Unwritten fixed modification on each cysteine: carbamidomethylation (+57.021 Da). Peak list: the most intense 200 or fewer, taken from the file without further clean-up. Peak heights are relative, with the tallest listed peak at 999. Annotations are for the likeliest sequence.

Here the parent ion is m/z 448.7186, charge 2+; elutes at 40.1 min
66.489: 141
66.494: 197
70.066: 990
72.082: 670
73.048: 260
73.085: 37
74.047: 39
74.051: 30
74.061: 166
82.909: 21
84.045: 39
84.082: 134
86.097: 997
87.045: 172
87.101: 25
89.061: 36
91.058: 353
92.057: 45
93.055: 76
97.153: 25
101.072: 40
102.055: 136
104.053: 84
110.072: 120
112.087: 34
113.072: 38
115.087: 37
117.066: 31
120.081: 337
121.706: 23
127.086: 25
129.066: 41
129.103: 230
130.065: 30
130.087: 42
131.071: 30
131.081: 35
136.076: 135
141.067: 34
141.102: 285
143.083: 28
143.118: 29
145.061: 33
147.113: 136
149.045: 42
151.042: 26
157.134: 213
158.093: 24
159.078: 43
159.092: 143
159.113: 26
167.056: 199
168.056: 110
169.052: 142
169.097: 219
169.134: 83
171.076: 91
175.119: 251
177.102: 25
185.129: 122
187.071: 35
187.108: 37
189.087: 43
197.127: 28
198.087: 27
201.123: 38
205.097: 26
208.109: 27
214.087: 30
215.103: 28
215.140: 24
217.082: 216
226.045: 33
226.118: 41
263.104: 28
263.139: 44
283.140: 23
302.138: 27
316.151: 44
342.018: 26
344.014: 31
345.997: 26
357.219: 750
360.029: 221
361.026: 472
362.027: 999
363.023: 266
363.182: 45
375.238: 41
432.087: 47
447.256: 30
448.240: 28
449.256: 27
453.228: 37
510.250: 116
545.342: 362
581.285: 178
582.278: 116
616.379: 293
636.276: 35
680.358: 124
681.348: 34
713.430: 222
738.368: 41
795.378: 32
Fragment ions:
mz,ion
175.119,y1
363.182,y3
510.250,y4
581.285,y5
680.358,y6
795.378,y7
217.082,b2
316.151,b3
158.093,y1-NH3
74.061,a1
189.087,a2
72.082,immonium V
104.053,immonium M
112.087,immonium R-NH3
120.081,immonium F
73.085,immonium V+i
Match: TDVAFGMR 99%
Mods: none
Calculated monoisotopic mass: 895.4222 Da
Bond coverage: 6 of 7
Source protein: Antitoxin SocA-like Panacea domain-containing protein (Pden_0451, A1AZ71)
Location: 142-149
Taxon: Paracoccus denitrificans
Observed mass: 895.423 Da
Order not shown by the fragments: G6-M7
Apparently also in the isolation window: LAPAGLTVR [z=2] - b2 185.129, y3 375.238, y5 545.342, y6 616.379, y7 713.430

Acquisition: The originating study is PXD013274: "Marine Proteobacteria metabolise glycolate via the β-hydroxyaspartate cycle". The sample under study is from Paracoccus denitrificans PD1222. Conditions of this sample: strain: PD1222; material: cells; time: mid-exponential phase; extract: SDS lysate, tryptic peptides (SP3). The protein sample was treated with trypsin for digestion. Instrument = Q Exactive.